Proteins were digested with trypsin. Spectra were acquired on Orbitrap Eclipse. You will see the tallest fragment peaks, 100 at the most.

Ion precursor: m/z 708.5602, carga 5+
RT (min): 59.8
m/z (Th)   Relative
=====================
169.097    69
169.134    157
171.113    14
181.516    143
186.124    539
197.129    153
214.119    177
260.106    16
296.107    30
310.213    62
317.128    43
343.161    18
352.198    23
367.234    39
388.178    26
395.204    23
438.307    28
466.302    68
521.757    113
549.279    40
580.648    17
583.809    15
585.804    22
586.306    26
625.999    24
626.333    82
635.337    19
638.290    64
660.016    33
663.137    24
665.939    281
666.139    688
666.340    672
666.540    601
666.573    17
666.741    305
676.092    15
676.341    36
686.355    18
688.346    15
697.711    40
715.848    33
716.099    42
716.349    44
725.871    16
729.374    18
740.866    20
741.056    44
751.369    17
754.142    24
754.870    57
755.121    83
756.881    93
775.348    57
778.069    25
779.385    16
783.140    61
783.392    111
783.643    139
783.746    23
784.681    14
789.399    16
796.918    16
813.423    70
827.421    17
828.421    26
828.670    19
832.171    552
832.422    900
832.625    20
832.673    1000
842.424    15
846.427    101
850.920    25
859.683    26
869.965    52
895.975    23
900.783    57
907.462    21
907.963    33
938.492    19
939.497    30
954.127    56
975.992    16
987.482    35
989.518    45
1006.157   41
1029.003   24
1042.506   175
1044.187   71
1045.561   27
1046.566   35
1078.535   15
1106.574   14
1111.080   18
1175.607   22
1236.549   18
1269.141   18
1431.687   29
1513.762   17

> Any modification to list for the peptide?
Yes, this peptide carries carbamidomethylation on C8.

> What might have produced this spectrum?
{"NVPVLGVC[Carbamidomethyl]YGMQMITHLLGGEVKPAVHGGEYGR": 0.99}

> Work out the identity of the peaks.
666.139 y31^5 13C, 666.340 y31^5 13C2, 666.540 y31^5 13C3, 186.124 a2, 665.939 y31^5, 214.119 b2, 1042.506 y10, 521.757 y10++, 846.427 y24+++, 756.881 y15++, 626.333 y12-H2O++, 813.423 y16++, 466.302 internal-PVLGV, 638.290 y6, 310.213 internal-PVL, 775.348 y7, 900.783 y25+++, 954.127 y26+++, 869.965 y17++, 741.056 y21+++, 317.128 internal-GVC[Carbamidomethyl], 1006.157 y28+++, 367.234 internal-PVLG, 1045.561 y20++, 388.178 y7++, 586.306 y11++ 13C, 625.999 y18+++, 783.746 y22+++, 395.204 y3, 352.198 internal-ITH, 585.804 y11++, 635.337 y12++, 938.492 y18++, 1269.141 y24++, 1111.080 y21++, 343.161 internal-GGEV, 827.421 y23+++